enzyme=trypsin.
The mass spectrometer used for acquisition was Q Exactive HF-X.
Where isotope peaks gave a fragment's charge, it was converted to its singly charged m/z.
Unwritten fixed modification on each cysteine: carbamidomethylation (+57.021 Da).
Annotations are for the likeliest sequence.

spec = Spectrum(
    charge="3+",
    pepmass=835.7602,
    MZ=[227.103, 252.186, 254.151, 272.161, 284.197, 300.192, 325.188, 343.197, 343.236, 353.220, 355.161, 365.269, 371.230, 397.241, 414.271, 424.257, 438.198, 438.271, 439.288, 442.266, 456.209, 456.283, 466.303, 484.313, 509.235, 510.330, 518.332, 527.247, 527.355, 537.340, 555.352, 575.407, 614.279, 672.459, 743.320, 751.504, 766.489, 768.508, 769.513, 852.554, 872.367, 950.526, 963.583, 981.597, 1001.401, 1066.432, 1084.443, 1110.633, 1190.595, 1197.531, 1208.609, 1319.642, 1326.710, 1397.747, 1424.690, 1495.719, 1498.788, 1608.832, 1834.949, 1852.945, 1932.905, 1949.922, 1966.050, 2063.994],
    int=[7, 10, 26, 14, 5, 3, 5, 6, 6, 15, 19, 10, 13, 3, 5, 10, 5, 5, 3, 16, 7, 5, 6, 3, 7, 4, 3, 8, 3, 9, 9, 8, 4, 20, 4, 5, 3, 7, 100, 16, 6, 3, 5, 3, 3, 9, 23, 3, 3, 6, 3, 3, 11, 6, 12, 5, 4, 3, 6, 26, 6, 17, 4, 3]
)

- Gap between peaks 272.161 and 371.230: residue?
  Gap 99.069: valine (V), residue mass 99.068.

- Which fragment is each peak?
  252.186,y2
365.269,y3
575.407,y5
672.459,y6
769.513,y7
950.526,y8
1208.609,y10
1424.690,y12
1495.719,y13
2063.994,y18
272.161,b3
371.230,b4
442.266,b5
555.352,b6
751.504,y7-H2O
852.554,y8-H3PO4
981.597,y9-H3PO4
1110.633,y10-H3PO4
1190.595,y10-H2O
1319.642,y11-H2O
1326.710,y12-H3PO4
1397.747,y13-H3PO4
1498.788,y14-H3PO4
1852.945,y17-H3PO4
1932.905,y17-H2O
1966.050,y18-H3PO4
254.151,b3-H2O
353.220,b4-H2O
424.257,b5-H2O
537.340,b6-H2O
343.236,a4
414.271,a5
527.355,a6
227.103,int. PE
284.197,int. LVA
300.192,int. SLV
355.161,int. PEQ
456.209,int. PEQT
518.332,int. PPPLL
527.247,int. PEQTA
614.279,int. PEQTAS

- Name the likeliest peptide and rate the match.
  ASLVALPEQTASEEET(+79.97)PPPLLTK(+4.03)
Estimated probability: 99%

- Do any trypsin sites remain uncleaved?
  None present.